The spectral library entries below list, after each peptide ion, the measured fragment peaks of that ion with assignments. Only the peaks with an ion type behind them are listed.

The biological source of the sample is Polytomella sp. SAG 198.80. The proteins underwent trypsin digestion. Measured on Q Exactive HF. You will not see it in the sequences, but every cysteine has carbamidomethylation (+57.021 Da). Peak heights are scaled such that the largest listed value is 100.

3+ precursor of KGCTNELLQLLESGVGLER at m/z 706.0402
175.119 / 3 "y(1)"
242.150 / 2 "int. LQ"
345.646 / 2 "b(6)^2+"
402.189 / 3 "b(7)^2+"
458.731 / 4 "b(8)^2+"
474.266 / 14 "y(4)"
514.244 / 2 "b(9)-NH3^2+"
522.759 / 3 "b(9)^2+"
573.333 / 6 "y(5)"
579.303 / 9 "b(10)^2+"
630.356 / 27 "y(6)"
690.283 / 26 "b(6)"
717.388 / 61 "y(7)"
803.369 / 63 "b(7)"
828.416 / 9 "y(8)-H2O"
846.432 / 100 "y(8)"
899.423 / 5 "b(8)-NH3"
916.451 / 41 "b(8)"
959.513 / 76 "y(9)"
1027.473 / 19 "b(9)-NH3"
1044.517 / 79 "b(9)"
1072.588 / 28 "y(10)"
1157.587 / 11 "b(10)"
Confidence in the match: 0.99

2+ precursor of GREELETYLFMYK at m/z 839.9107
120.081 / 6 "Imm-F"
129.102 / 3 "y(1)-H2O"
136.076 / 7 "Imm-Y"
147.113 / 4 "y(1)"
310.176 / 12 "y(2)"
480.725 / 7 "b(8)-H2O^2+"
489.729 / 5 "b(8)^2+"
714.347 / 9 "b(6)"
815.391 / 23 "b(7)"
978.452 / 71 "b(8)"
1063.534 / 50 "a(9)"
1091.534 / 100 "b(9)"
1210.607 / 68 "a(10)"
1238.604 / 98 "b(10)"
1341.644 / 95 "a(11)"
1369.642 / 59 "b(11)"
Confidence in the match: 0.98

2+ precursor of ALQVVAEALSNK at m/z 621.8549
313.186 / 30 "b(3)"
348.186 / 21 "y(3)"
461.269 / 15 "y(4)"
532.307 / 23 "y(5)"
661.346 / 29 "y(6)"
732.382 / 78 "y(7)"
831.457 / 100 "y(8)"
930.527 / 74 "y(9)"
1041.540 / 32 "y(10)-NH3"
Confidence in the match: 0.99